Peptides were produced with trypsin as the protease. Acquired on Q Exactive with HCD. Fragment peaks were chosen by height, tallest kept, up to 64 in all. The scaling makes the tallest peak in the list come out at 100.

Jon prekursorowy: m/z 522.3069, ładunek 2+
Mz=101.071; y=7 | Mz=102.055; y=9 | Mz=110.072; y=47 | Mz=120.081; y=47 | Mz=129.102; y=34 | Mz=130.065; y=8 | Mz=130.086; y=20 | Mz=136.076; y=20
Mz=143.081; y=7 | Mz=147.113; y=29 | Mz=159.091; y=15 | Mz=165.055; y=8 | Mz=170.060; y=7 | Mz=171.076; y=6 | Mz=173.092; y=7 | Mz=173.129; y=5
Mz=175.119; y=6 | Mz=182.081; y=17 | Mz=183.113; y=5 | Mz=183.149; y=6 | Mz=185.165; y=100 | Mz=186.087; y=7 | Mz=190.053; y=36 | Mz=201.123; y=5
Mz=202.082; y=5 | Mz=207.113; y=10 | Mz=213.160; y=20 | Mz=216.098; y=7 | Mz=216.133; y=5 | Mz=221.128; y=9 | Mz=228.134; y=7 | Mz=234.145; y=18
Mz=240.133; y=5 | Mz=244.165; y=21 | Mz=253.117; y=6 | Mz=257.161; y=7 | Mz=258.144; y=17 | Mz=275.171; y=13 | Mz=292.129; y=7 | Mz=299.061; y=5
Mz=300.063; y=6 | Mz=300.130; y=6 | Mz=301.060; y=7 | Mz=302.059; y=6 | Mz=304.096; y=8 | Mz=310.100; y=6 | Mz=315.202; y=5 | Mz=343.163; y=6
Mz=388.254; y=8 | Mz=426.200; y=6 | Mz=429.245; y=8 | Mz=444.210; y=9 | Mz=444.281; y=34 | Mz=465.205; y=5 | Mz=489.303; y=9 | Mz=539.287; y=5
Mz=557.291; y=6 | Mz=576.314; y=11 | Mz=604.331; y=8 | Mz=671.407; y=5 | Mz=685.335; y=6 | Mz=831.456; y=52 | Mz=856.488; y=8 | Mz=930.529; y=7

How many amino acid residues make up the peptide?
It has 10 residues.

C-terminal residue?
K = lysine.

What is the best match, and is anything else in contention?
LVGGLDTLQK - 99%

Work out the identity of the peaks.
[(101.07, "imm(Q)"), (129.10, "y1-H2O"), (130.09, "y1-NH3"), (147.11, "y1"), (185.17, "a2"), (213.16, "b2"), (228.13, "int GGL"), (257.16, "y2-H2O"), (258.14, "y2-NH3"), (275.17, "y2"), (343.16, "int GGLD"), (388.25, "y3"), (489.30, "y4"), (604.33, "y5"), (831.46, "y8"), (930.53, "y9")]

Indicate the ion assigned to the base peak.
The ion a2 gives the peak at m/z 185.165; it corresponds to the first 2 residues (LV), charge 1+, minus CO.